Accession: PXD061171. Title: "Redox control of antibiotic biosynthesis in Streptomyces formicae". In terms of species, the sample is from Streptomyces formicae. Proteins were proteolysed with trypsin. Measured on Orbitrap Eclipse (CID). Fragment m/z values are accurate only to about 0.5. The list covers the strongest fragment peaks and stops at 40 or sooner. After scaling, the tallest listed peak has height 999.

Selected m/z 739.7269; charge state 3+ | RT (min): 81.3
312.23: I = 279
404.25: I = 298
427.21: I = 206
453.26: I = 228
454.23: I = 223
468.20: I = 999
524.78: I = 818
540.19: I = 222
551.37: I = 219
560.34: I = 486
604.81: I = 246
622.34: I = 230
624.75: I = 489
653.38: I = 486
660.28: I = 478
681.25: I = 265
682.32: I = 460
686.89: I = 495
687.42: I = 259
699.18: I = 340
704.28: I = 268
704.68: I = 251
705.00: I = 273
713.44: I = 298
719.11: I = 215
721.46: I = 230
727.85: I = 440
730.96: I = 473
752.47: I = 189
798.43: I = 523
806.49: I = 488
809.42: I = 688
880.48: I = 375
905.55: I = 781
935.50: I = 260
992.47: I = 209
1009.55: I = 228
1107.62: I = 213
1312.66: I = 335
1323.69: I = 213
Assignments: 312.23 y2 +HR; 427.21 y3 +D; 540.19 y4 +L; 653.38 y5 +L; 752.47 y6 +V; 809.42 y7 +G; 880.48 y8 +A; 1009.55 y9 +E; 1312.66 y12 +SDT; 905.55 b6; 453.26 b6(2+); 992.47 b7 +S; 1107.62 b8 +D; 705.00 b11(2+) +TEA; 660.28 b10-H2O(2+); 806.49 b5 or y15(2+)
Call: [TMTpro]-SLTEAVSDTEAGVLLDHR (prob. 99%)
Modified residues: a TMTpro tag on the N-terminus; Mass error: -0.9 ppm; Backbone bonds with an ion: 11 of 17; Protein: 2,5-dioxovalerate dehydrogenase (KY5_1790c, A0A291Q5J3); Protein's organism: Streptomyces formicae; Precursor neutral mass: 2216.159 Da; Order taken from the database: S1-V6, H17-R18